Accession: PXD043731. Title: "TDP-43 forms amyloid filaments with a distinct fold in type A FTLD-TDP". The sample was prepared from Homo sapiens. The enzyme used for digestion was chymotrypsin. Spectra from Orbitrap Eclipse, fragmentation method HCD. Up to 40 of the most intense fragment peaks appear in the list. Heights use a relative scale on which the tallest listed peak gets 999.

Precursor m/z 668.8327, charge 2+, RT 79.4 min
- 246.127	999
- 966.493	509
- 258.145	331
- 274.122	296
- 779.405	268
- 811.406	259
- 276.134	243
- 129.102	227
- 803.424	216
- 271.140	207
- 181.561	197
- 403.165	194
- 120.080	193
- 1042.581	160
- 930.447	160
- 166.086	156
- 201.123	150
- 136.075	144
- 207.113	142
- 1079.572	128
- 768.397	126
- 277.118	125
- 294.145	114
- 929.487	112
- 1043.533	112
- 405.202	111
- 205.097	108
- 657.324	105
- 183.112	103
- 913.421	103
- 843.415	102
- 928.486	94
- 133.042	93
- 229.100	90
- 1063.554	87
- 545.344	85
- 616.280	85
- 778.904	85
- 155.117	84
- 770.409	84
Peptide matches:
1. C(cam)LENVDKALQF, probability 99%
Modifications: carbamidomethylation on C1
Monoisotopic mass: 1335.6493 Da
Precursor error: +1.2 ppm
Matched intensity: 44%
Backbone bonds with an ion: 6 of 10
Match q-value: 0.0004
Precursor neutral mass: 1335.651 Da
Order not shown by the fragments: C1-L2, N4-V5, D6-A8
Fragment ions: imm F at 120.080; a(1) at 133.042; y(1) at 166.086; a(2) at 246.127; b(2) at 274.122; y(2)-H2O at 276.134; y(2)-NH3 at 277.118; y(2) at 294.145; b(3) at 403.165; b(5) at 616.280; y(7)-NH3 at 803.424; b(8)-NH3 at 913.421; b(8) at 930.447; b(9) at 1043.533; y(9) at 1063.554